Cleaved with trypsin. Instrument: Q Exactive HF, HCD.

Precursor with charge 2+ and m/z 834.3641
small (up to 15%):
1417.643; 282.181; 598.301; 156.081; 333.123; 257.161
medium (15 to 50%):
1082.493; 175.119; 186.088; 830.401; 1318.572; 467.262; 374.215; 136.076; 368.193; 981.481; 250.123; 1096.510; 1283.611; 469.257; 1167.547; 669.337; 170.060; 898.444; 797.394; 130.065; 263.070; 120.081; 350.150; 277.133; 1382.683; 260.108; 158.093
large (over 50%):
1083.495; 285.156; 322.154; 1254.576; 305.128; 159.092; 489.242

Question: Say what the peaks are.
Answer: [(322.154, "a(2)"), (1254.576, "y(11)-CH4SO"), (159.092, "imm(W)"), (175.119, "y(1)"), (1318.572, "y(11)"), (136.076, "imm(Y)"), (981.481, "y(8)-CH4SO"), (1096.510, "y(9)-CH4SO"), (469.257, "y(3)"), (1167.547, "y(10)-CH4SO"), (669.337, "y(5)"), (898.444, "y(7)"), (797.394, "y(6)"), (120.081, "imm(F)"), (350.150, "b(2)"), (158.093, "y(1)-NH3"), (1417.643, "y(12)-CH4SO"), (598.301, "y(4)")]

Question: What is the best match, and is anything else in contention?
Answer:
  WYSADM(ox)TQAEFFR [0.99]